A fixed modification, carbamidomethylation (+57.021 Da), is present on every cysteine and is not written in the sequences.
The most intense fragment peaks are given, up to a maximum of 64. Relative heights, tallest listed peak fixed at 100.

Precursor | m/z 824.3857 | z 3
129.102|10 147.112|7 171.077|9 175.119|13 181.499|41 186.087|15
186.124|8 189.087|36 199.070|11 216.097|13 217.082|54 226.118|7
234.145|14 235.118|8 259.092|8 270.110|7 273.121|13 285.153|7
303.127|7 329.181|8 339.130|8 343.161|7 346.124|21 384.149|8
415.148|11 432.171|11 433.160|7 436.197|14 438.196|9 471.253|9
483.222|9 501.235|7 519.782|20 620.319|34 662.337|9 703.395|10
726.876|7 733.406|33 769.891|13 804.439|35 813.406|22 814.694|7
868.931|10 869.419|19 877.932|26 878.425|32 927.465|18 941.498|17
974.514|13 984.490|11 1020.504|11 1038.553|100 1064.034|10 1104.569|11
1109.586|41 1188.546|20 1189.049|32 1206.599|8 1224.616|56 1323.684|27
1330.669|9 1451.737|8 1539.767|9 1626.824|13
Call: SEESANVESSQVDAPHALALTCR [confident]
Modified residues: only the fixed ones
Chemical formula: C100H163N31O40S
Theoretical neutral mass: 2470.1394 Da
Intensity explained: 69%
Bonds covered: 19 of 22
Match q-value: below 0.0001
From protein: ALG11 mannosyltransferase N-terminal domain-containing protein (TGME49_246982, S8EV72)
Residues: 920-942
Measured neutral mass: 2470.135 Da
Order not shown by the fragments: S1-E2, A19-L20, T21-C22
Fragment assignments:
| m/z | ion |
|---|---|
| 175.12 | y1+ |
| 186.09 | internal AN |
| 189.09 | a2+ |
| 199.07 | b2-H2O+ |
| 216.10 | internal SQ |
| 217.08 | b2+ |
| 235.12 | internal PH |
| 259.09 | internal EE |
| 273.12 | internal SAN |
| 285.15 | internal ANV |
| 303.13 | internal SSQ |
| 343.16 | internal NVE |
| 346.12 | b3+ |
| 415.15 | b4-H2O+ |
| 432.17 | internal ESSQ |
| 433.16 | b4+ |
| 436.20 | y3+ |
| 471.25 | y8++ |
| 519.78 | y9++ |
| 620.32 | y5+ |
| 733.41 | y6+ |
| 769.89 | y14++ |
| 804.44 | y7+ |
| 813.41 | y15++ |
| 868.93 | y16-H2O++ |
| 869.42 | y16-NH3++ |
| 877.93 | y16++ |
| 927.47 | y17++ |
| 941.50 | y8+ |
| 984.49 | y18++ |
| 1038.55 | y9+ |
| 1109.59 | y10+ |
| 1206.60 | y11-H2O+ |
| 1224.62 | y11+ |
| 1323.68 | y12+ |
| 1451.74 | y13+ |

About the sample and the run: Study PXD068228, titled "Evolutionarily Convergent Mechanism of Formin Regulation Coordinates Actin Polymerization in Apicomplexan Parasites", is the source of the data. The sample material stems from Toxoplasma gondii ME49. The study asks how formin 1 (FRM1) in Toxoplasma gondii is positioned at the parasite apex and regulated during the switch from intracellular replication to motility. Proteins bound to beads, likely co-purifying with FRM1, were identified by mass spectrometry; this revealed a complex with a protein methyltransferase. Sample conditions: strain: ME49; extract: in-gel tryptic digest. Digestion: trypsin. Mass spectrometer: Orbitrap Eclipse.